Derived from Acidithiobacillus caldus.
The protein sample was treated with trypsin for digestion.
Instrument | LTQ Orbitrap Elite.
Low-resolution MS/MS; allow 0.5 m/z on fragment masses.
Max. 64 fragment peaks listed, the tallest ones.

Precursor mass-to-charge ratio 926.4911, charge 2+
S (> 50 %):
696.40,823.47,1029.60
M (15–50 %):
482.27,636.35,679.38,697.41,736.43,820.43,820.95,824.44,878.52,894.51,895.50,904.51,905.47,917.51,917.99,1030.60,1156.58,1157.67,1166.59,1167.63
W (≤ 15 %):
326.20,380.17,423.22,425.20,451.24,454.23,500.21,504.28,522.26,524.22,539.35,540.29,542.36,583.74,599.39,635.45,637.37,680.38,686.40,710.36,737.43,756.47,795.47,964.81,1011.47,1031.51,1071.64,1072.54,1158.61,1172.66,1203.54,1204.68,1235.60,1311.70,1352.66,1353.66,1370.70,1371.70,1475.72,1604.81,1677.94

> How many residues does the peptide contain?
Number of residues: 17.

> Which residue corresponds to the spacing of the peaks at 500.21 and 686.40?
A residue mass of 186.08, that of tryptophan (W), matches the observed gap of 186.19.

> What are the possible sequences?
VLWTWHVPHPGPAGAAR (0.99)

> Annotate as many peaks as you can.
542.36 y6, 599.39 y7, 696.40 y8, 1029.60 y11, 1166.59 y12, 583.74 y12^2, 1352.66 y13, 820.43 y15^2, 500.21 b4, 686.40 b5, 823.47 b6, 1156.58 b9, 1677.94 b16, 524.22 y6-H2O, 679.38 y8-NH3, 1011.47 y11-H2O, 482.27 b4-H2O, 904.51 b7-H2O, 1235.60 b10-H2O, 795.47 a6, 894.51 a7, 917.51 parent-H2O^2, 680.38 y8-NH3+i, 697.41 y8+i, 824.44 b6+i, 905.47 b7-H2O+i, 1030.60 y11+i, 1157.67 b9+i, 1167.63 y12+i, 1353.66 y13+i

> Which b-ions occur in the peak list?
b4, b5, b6, b9 and b16.

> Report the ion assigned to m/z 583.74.
m/z 583.74 is labelled y12^2, which refers to the last 12 residues (HVPHPGPAGAAR), charge 2+.

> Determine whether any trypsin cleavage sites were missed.
No.